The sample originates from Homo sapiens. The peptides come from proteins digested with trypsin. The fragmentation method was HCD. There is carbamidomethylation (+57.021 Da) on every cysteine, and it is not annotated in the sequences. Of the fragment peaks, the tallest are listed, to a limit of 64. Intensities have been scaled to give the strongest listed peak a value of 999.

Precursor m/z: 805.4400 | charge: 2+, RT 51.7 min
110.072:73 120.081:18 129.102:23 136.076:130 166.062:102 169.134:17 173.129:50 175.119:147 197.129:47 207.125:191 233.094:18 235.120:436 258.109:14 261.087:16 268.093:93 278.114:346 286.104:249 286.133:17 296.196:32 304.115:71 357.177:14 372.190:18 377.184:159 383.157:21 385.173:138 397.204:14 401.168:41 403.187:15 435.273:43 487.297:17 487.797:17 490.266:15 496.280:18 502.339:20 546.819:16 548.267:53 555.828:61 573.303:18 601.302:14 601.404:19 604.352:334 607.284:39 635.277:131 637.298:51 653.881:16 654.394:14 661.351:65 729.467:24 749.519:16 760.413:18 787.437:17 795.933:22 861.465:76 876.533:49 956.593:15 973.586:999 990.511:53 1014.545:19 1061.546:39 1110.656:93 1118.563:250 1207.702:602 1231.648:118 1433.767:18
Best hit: (ac)-SSSVPHPFQVTLLR
Probability: 0.99
Mods: acetylation on the N-terminus; Precursor mass error: +1.9 ppm; Explained intensity: 63%; Backbone bonds with an ion: 9 of 13; From protein: Rho guanine nucleotide exchange factor 16 (ARHGEF16, Q5VV41); Organism: Homo sapiens; Order not shown by the fragments: S1-S3, T11-L13
Ion assignments:
ion	m/z
y1+	175.119
y4+	502.339
y5+	601.404
y6+	729.467
y7+	876.533
y8+	973.586
y8++	487.297
y9+	1110.656
y9++	555.828
y10+	1207.702
y10++	604.352
y11++	653.881
b3+	304.115
b4+	403.187
b6+	637.298
y9-H2O++	546.819
b3-H2O+	286.104
b4-H2O+	385.173
internal-VP-CO	169.134
internal-VP	197.129
internal-PH-CO	207.125
internal-PH	235.120
internal-PFQVT	573.303
Imm-H	110.072
Imm-F	120.081
y8++ isotope	487.797